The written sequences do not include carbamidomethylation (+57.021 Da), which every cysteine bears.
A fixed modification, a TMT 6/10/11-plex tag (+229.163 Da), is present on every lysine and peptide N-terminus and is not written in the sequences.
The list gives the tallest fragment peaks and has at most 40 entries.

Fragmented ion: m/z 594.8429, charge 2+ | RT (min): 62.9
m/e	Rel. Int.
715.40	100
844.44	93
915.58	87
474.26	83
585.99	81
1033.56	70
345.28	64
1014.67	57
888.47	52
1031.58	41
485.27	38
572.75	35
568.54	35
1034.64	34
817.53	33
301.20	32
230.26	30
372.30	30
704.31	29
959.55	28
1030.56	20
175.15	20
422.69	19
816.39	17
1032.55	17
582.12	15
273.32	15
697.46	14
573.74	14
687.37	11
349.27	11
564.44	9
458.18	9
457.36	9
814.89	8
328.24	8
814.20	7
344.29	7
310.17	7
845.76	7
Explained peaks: 175.15 -> y1 +R; 345.28 -> y3 +AV; 474.26 -> y4 +E; 704.31 -> y6 +TE; 817.53 -> y7 +L; 888.47 -> y8 +A; 301.20 -> b1 +A; 372.30 -> b2 +A; 485.27 -> b3 +L; 715.40 -> b5 +TE; 844.44 -> b6 +E; 915.58 -> b7 +A; 1014.67 -> b8 +V; 328.24 -> y3-NH3; 687.37 -> y6-NH3; 697.46 -> b5-H2O; 273.32 -> a1; 344.29 -> a2; 457.36 -> a3; 585.99 -> p-H2O++
Putative peptide: AALTEEAVR
How sure: very strong
PTMs: only the fixed ones; Calculated mass: 1187.6713 Da; Error: -0.0 ppm; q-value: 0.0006; Species: Paratrimastix pyriformis

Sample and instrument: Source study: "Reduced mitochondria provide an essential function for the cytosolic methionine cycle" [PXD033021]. Sample from Paratrimastix pyriformis. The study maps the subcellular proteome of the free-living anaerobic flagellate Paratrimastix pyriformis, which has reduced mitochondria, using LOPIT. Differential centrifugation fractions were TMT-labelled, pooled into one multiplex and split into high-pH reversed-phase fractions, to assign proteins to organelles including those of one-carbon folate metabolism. Protease: trypsin. Fragment spectra were generated by CID and measured on Orbitrap Fusion. MS2 resolution: low (0.5 m/z tolerance).